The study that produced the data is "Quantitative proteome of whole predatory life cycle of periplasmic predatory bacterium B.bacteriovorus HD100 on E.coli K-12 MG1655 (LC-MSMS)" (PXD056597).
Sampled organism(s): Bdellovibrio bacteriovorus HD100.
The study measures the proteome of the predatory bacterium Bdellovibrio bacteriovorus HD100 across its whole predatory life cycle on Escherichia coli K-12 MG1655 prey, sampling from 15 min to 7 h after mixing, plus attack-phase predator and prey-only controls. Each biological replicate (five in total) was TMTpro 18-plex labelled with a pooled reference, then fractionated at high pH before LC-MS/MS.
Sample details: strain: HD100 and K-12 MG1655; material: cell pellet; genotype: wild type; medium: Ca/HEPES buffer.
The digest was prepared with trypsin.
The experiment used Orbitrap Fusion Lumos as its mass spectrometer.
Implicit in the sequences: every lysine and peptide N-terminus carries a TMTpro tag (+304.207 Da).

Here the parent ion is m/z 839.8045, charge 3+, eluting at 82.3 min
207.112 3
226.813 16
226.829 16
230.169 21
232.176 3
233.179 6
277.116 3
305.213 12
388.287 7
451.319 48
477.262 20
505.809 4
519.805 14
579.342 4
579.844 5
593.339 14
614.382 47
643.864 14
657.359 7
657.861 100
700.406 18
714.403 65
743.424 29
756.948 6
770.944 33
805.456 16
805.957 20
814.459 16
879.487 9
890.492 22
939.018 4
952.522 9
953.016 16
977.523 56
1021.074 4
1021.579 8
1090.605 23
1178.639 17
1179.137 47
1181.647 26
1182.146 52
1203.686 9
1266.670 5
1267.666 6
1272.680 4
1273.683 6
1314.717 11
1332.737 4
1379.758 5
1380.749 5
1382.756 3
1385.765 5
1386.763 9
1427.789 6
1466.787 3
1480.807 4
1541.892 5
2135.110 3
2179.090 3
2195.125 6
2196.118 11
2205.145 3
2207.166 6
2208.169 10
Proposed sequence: GDKEFEIISFEYK, probability 0.99
Modifications: only the fixed ones
Formula: C99[13C]21H184N18[15N]6O33
Precursor error: -2.7 ppm
Intensity explained: 62%
Cleavages seen: 10 of 12
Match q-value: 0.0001
Protein match: Transcription elongation factor GreA (greA, Q6ML22)
Organism: Bdellovibrio bacteriovorus
Observed mass: 2516.392 Da
Identified fragments: {"y1": 451.319, "y2": 614.382, "y3": 743.424, "y4": 890.492, "y5": 977.523, "y6": 1090.605, "y7": 1203.686, "y8": 1332.737, "y11^2": 1021.074, "b2": 477.262, "b4^2": 519.805, "b5^2": 593.339, "b6": 1314.717, "b6^2": 657.861, "b7": 1427.789, "b7^2": 714.403, "b8^2": 770.944, "b9^2": 814.459, "b11^2": 952.522, "b4-NH3": 1021.579, "b9-H2O^2": 805.456, "b10-NH3^2": 879.487, "internal EF": 277.116, "whole tag": 305.213, "b9-H2O^2 M+1": 805.957, "b11^2 M+1": 953.016}